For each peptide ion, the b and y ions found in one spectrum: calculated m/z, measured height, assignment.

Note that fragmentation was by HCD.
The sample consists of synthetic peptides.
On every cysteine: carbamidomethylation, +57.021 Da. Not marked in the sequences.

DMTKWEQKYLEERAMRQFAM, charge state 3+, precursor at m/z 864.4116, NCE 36
150.058 8 y1
221.095 5 y2
247.075 41 b2
348.122 15 b3
476.217 4 b4
496.222 1 y4
505.755 9 y8++
570.276 29 y9++
634.797 4 y10++
652.324 3 y5
662.297 11 b5
691.339 7 y11++
772.871 17 y12++
791.339 4 b6
836.919 18 y13++
854.401 8 y7
900.948 36 y14++
965.469 59 y15++
1010.502 3 y8
1048.506 2 b16++
1058.509 100 y16++
1122.556 21 y17++
1139.545 2 y9
1173.080 12 y18++

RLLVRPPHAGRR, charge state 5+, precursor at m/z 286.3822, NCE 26
175.119 30 y1
194.624 4 y3++
213.487 3 b5+++
230.143 100 y4++
264.153 6 y7+++
270.192 67 b2
298.672 46 y5++
316.186 21 y8+++
319.727 65 b5++
323.875 2 b8+++
347.199 20 y6++
349.209 95 y9+++
368.253 61 b6++
383.277 20 b3
386.904 22 y10+++
388.242 8 y3
395.725 37 y7++
416.779 26 b7++
424.598 1 y11+++
459.279 15 y4
473.776 3 y8++
482.345 9 b4
523.310 3 y9++
596.338 2 y5
638.446 5 b5

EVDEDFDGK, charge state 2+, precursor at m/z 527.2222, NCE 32
147.113 50 y1
204.134 74 y2
229.118 27 b2
319.161 38 y3
466.230 37 y4
581.257 75 y5
710.299 30 y6
825.326 100 y7

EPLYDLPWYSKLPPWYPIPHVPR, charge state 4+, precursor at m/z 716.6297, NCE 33
175.119 2 y1
227.103 3 b2
254.653 8 y4++
272.172 10 y2
303.180 50 y5++
340.187 2 b3
359.722 2 y6++
371.240 7 y3
408.248 16 y7++
453.584 7 y11+++
489.780 11 y8++
503.250 2 b4
508.299 6 y4
605.352 100 y5
617.342 1 y15+++
618.277 1 b5
631.346 7 y10++
679.368 2 y16+++
679.872 52 y11++
711.719 14 y17+++
718.436 6 y6
731.361 6 b6
736.414 2 y12++
749.414 2 y18+++
753.387 3 b12++
800.462 1 y13++
801.914 1 b13++
815.489 77 y7
843.978 4 y14++
925.509 4 y15++
943.480 2 b15++
978.552 11 y8
1014.493 1 b8
1018.549 3 y16++
1025.011 1 b16++
1067.075 3 y17++
1164.631 3 y9
1177.556 1 b9
1261.684 6 y10
1358.737 12 y11
1471.821 2 y12
1505.767 1 b12

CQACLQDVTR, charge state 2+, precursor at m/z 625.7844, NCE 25
175.119 8 y1
276.167 14 y2
289.096 59 b2
360.134 32 b3
375.235 9 y3
446.221 4 y7++
481.740 3 y8++
490.262 23 y4
520.164 9 b4
545.769 4 y9++
618.321 36 y5
633.248 5 b5
731.405 31 y6
761.307 3 b6
876.334 2 b7
891.435 50 y7
962.472 100 y8
975.402 2 b8
1090.531 2 y9

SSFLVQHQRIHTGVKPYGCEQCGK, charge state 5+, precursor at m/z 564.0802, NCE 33
147.113 46 y1
175.071 94 b2
204.134 48 y2
322.140 20 b3
364.165 48 y3
391.152 10 y6++
492.223 23 y4
540.913 11 y14+++
542.288 10 b9++
549.721 74 y9++
613.768 23 y10++
621.266 25 y5
630.642 22 y16+++
673.328 48 y17+++
719.014 88 y18+++
742.337 26 y13++
761.701 67 y19+++
781.297 16 y6
794.723 100 y20+++
810.867 13 y14++
832.418 41 y21+++
838.318 75 y7
1001.382 21 y8
1098.434 81 y9

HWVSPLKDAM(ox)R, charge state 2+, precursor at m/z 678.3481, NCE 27
175.119 7 y1
324.146 100 b2
393.191 20 y3
423.214 24 b3
423.729 2 y7++
467.245 9 y8++
482.256 2 b8++
508.218 5 y4
510.246 14 b4
609.819 49 y10++
636.313 3 y5
846.450 22 y7
848.478 2 b7
933.482 48 y8
963.505 11 b8
1032.551 74 y9
1218.630 15 y10

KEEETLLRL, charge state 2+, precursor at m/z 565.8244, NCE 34
132.102 10 y1
258.145 13 b2
288.203 12 y2
387.187 7 b3
401.287 15 y3
500.277 13 b8++
514.371 12 y4
516.230 3 b4
615.419 38 y5
617.278 1 b5
730.362 4 b6
744.461 37 y6
843.446 2 b7
873.504 96 y7
1002.547 100 y8

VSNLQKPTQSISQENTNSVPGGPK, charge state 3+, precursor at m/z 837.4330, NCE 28
147.113 1 y1
187.108 4 b2
228.134 2 y5++
244.166 4 y2
301.151 12 b3
301.187 4 y3
358.208 5 y4
414.235 8 b4
455.261 100 y5
485.751 1 y10++
498.777 2 b9++
542.293 22 b5
554.330 7 y6
598.835 1 b11++
614.302 2 y12++
641.362 11 y7
642.351 5 b12++
657.818 2 y13++
670.388 6 b6
706.381 1 b13++
714.360 1 y14++
755.405 19 y8
757.876 1 y15++
770.902 4 b14++
856.452 16 y9
868.489 2 b8
878.447 2 b16++
920.955 5 y18++
935.469 1 b17++
970.495 61 y10
978.985 1 b18++
985.003 4 y19++
996.547 5 b9
1083.579 7 b10
1099.538 12 y11
1105.556 1 b21++
1105.574 1 y21++
1196.663 8 b11
1227.596 5 y12
1283.695 4 b12
1314.628 11 y13
1411.754 2 b13
1540.797 2 b14

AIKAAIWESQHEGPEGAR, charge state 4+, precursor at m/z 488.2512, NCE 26
175.119 3 y1
185.128 8 b2
265.140 5 y5++
293.651 1 y6++
303.178 15 y3
313.223 1 b3
356.500 3 y10+++
377.734 9 b7++
384.261 30 b4
426.702 28 y8++
432.220 6 y4
442.255 4 b8++
455.298 44 b5
461.541 15 y12+++
490.731 4 y9++
499.236 1 y13+++
529.273 7 y5
534.247 92 y10++
568.382 64 b6
586.294 32 y6
589.292 29 y16+++
598.768 100 y11++
626.987 3 y17+++
691.808 71 y12++
711.362 6 b13++
715.337 19 y7
748.350 1 y13++
754.461 14 b7
783.868 1 y14++
819.387 5 y15++
852.396 14 y8
1067.486 3 y10

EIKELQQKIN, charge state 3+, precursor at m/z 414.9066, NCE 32
133.061 100 y1
243.134 6 b2
246.145 22 y2
371.229 37 b3
372.224 6 y6++
374.240 56 y3
499.287 7 b8++
500.271 15 b4
500.793 18 y8++
502.298 60 y4
557.335 6 y9++
630.357 10 y5

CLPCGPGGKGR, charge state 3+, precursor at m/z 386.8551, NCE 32
175.119 24 y1
180.621 1 y3++
209.132 2 y4++
232.140 8 y2
237.643 1 y5++
274.122 9 b2
286.169 20 y6++
314.680 18 y7++
360.235 4 y3
371.175 1 b3
394.695 40 y8++
417.257 9 y4
443.222 57 y9++
474.278 21 y5
499.764 1 y10++
571.331 38 y6
588.227 1 b5
628.353 100 y7
788.383 62 y8